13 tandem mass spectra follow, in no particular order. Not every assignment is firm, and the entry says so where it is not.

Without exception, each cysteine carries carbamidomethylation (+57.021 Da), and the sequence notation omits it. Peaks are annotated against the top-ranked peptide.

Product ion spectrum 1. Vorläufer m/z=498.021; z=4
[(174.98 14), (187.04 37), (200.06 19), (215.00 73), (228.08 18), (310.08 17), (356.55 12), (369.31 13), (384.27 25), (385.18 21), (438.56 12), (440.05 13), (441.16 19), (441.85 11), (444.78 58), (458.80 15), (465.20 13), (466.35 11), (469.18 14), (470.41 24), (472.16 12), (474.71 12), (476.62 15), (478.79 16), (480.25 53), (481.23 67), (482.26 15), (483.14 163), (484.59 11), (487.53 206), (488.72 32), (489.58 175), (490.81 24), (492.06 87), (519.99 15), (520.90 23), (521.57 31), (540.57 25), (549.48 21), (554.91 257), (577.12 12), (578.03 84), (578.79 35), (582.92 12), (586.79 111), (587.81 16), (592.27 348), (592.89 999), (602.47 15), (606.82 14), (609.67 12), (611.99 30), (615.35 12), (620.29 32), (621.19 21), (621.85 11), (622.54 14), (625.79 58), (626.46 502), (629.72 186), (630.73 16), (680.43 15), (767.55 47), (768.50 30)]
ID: no confident match
Precursor neutral mass: 1988.055 Da

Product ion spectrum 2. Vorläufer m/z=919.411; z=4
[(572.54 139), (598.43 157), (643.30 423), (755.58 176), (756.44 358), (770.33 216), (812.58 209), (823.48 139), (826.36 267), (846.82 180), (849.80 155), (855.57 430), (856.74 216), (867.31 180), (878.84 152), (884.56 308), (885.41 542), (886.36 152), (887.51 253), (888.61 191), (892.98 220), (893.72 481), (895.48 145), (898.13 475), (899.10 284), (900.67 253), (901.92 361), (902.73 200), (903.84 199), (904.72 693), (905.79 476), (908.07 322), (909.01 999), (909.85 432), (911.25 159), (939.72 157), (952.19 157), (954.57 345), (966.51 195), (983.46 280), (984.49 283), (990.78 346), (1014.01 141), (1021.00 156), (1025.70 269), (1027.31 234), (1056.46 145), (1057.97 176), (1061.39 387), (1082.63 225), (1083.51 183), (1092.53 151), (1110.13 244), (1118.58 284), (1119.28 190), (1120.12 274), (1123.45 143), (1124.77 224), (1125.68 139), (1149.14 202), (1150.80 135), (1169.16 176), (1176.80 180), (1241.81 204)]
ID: none found
Precursor neutral mass: 3673.615 Da

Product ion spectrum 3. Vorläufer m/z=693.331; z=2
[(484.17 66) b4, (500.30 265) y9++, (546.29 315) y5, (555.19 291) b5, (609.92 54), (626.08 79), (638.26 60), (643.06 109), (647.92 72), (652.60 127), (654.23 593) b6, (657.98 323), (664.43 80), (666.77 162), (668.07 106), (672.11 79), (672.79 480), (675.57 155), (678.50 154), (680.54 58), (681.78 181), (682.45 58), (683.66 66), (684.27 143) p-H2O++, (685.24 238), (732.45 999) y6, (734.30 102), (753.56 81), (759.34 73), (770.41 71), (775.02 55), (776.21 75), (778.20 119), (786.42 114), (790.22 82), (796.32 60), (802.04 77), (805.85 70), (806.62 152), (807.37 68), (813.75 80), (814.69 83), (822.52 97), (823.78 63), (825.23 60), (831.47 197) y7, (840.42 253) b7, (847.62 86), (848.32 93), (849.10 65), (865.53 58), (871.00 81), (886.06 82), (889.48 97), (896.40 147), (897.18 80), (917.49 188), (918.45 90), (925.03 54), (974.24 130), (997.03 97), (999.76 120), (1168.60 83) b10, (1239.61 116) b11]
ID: (-17.03)-CNEPAVWSQLAK
Confidence: 99%
Protein match: Clathrin heavy chain 1 (Cltc, Q68FD5); Taxon: Mus musculus; Precursor neutral mass: 1384.647 Da

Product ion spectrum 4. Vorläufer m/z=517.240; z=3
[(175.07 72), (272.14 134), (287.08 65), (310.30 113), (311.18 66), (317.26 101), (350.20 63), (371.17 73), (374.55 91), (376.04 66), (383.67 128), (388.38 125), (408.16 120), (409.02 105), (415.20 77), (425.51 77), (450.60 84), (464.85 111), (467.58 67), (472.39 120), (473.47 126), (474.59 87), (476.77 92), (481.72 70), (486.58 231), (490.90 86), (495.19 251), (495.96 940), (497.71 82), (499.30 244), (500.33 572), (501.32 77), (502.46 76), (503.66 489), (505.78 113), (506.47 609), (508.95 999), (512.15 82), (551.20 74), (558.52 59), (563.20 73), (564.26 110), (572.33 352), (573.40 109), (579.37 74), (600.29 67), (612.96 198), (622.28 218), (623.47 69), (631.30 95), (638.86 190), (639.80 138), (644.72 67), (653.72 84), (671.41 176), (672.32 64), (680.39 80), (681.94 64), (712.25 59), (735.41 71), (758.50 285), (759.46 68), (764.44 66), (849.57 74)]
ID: no confident match
Precursor neutral mass: 1548.698 Da

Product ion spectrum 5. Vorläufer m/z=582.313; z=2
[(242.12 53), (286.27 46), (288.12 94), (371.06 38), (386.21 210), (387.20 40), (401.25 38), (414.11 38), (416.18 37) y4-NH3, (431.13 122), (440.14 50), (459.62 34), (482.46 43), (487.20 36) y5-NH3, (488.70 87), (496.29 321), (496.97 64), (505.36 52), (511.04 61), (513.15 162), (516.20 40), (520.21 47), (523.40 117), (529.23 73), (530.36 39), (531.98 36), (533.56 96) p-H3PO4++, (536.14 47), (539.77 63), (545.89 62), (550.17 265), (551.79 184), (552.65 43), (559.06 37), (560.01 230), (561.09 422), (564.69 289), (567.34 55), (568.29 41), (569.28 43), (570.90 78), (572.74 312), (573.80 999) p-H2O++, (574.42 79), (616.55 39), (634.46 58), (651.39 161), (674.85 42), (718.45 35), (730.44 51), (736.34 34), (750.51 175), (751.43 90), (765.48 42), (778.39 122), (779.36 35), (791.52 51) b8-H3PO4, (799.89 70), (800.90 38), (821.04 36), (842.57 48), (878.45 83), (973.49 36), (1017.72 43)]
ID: (+42.01)-KS(+79.97)PKPAASKK
Confidence: 30%
Also possible: (+42.01)-KSPKPAAS(+79.97)KK 25%; K(+42.01)S(+79.97)PKPAASKK 5%
The fragments leave the site open.
Precursor neutral mass: 1162.611 Da

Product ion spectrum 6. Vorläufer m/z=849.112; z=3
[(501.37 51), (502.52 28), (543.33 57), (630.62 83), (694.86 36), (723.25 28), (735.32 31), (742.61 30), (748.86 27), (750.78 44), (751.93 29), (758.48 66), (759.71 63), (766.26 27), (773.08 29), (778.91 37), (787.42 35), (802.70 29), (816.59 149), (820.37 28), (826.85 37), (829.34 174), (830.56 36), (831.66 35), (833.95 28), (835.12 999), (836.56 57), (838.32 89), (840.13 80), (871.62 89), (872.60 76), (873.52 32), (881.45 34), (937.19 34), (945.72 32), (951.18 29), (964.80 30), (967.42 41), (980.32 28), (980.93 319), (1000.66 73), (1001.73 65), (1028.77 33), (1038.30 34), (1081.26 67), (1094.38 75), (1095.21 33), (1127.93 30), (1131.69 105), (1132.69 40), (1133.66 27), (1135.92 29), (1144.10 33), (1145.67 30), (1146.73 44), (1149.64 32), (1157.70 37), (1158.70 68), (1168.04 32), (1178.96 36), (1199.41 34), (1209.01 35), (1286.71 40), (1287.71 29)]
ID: none found
Precursor neutral mass: 2544.314 Da

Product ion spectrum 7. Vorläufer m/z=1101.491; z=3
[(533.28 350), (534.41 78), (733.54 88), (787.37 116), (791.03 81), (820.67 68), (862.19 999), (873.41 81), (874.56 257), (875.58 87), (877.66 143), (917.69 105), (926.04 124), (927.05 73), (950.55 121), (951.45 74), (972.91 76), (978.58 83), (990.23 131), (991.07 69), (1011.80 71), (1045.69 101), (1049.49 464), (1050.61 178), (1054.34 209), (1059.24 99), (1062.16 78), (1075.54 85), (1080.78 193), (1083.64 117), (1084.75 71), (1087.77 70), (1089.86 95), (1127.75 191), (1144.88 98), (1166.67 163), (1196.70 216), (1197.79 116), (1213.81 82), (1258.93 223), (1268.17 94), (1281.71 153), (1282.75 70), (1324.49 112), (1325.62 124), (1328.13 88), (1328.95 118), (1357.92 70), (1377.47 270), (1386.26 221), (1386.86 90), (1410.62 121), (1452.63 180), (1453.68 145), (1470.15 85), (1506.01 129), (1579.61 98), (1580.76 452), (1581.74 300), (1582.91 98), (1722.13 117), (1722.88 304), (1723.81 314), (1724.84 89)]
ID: not identified
Precursor neutral mass: 3301.451 Da

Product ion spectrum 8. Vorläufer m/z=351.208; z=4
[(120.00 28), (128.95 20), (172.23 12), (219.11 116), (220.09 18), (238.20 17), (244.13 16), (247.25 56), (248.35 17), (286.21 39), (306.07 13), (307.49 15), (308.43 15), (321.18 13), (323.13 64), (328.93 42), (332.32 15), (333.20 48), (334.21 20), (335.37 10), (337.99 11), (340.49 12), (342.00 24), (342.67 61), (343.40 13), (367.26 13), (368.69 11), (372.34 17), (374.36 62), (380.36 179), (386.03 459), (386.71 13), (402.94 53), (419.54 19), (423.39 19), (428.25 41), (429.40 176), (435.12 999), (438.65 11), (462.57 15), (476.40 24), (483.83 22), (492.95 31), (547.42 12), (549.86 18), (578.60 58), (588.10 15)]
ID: unassigned
Precursor neutral mass: 1400.803 Da

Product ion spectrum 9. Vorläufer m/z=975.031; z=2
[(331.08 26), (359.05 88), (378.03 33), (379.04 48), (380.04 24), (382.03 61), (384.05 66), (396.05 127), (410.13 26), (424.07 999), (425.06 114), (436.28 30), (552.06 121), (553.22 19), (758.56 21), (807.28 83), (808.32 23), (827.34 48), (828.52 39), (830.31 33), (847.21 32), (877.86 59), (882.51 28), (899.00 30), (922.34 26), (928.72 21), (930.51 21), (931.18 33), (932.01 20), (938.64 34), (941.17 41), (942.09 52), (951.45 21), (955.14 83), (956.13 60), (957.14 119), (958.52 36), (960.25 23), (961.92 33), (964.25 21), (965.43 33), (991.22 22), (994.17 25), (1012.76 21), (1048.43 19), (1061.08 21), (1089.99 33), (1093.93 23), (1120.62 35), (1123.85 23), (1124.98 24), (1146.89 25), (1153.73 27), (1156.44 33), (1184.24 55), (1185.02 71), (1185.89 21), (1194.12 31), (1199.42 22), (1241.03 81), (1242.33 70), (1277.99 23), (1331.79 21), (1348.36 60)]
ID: unknown
Precursor neutral mass: 1948.047 Da

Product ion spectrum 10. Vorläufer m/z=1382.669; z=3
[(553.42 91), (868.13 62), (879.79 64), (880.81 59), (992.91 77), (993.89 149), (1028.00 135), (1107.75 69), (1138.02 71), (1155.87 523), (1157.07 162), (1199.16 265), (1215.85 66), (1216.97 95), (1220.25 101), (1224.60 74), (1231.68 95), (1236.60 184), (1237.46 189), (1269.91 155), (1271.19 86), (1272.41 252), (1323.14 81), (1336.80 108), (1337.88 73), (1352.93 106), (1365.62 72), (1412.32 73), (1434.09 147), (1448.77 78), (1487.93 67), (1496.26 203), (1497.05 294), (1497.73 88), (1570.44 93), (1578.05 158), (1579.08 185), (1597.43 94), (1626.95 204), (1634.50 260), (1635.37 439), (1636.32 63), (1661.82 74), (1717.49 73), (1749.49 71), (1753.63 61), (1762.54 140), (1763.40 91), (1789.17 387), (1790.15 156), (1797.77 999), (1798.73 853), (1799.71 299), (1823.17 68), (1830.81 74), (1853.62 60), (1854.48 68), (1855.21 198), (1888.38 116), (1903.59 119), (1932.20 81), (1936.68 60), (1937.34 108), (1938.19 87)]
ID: unassigned
Precursor neutral mass: 4144.985 Da

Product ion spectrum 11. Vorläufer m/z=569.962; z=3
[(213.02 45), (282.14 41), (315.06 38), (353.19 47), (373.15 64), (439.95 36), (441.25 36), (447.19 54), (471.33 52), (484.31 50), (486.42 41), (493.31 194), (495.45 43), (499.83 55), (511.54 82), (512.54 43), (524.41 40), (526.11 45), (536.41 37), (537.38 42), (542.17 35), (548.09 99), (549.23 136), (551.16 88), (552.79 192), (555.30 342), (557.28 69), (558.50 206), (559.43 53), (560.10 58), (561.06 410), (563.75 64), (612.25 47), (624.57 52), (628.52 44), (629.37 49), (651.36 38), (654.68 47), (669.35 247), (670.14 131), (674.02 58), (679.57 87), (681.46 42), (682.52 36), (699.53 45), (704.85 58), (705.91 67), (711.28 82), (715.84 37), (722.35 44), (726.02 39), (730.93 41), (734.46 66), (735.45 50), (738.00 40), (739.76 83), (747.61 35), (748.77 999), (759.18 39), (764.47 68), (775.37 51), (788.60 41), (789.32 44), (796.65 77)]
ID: no peptide assigned
Precursor neutral mass: 1706.864 Da

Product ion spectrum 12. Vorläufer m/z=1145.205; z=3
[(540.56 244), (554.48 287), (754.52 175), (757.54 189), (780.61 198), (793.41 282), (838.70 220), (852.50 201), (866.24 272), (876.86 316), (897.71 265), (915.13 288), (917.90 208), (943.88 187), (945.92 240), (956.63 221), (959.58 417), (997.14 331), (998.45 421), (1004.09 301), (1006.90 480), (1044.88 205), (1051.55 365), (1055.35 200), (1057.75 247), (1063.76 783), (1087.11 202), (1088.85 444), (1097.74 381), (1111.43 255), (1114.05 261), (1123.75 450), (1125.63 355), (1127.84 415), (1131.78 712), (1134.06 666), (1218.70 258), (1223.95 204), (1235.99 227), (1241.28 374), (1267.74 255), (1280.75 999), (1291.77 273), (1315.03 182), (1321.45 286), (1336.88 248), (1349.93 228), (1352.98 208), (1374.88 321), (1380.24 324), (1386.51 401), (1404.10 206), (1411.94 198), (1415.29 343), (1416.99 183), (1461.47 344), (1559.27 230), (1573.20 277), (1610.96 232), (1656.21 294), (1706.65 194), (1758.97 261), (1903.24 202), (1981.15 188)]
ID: no peptide assigned
Precursor neutral mass: 3432.593 Da

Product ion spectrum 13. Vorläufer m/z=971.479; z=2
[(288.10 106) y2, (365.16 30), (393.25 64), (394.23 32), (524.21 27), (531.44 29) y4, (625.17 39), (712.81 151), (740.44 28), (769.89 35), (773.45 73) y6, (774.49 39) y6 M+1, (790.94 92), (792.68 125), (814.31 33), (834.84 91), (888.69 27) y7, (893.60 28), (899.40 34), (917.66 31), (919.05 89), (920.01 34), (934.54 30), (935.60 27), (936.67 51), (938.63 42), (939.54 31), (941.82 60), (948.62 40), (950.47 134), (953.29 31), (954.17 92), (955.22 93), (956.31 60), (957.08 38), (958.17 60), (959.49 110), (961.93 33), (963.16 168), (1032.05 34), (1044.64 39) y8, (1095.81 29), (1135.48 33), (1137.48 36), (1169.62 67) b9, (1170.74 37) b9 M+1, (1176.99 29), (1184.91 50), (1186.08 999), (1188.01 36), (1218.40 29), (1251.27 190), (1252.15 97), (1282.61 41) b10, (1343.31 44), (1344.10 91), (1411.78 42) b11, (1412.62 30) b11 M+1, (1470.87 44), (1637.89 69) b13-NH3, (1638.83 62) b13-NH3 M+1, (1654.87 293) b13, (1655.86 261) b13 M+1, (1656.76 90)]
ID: CYQLEFGRDLEKDIR
Confidence: 99%
Protein match: Annexin A7 (Anxa7, Q07076); Taxon: Mus musculus; Precursor neutral mass: 1940.943 Da

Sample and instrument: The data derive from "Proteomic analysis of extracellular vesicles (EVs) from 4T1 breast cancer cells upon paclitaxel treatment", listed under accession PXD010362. Sample species: Mus musculus. Which instrument? LTQ Orbitrap Elite. Expect fragment mass errors of up to 0.5 m/z.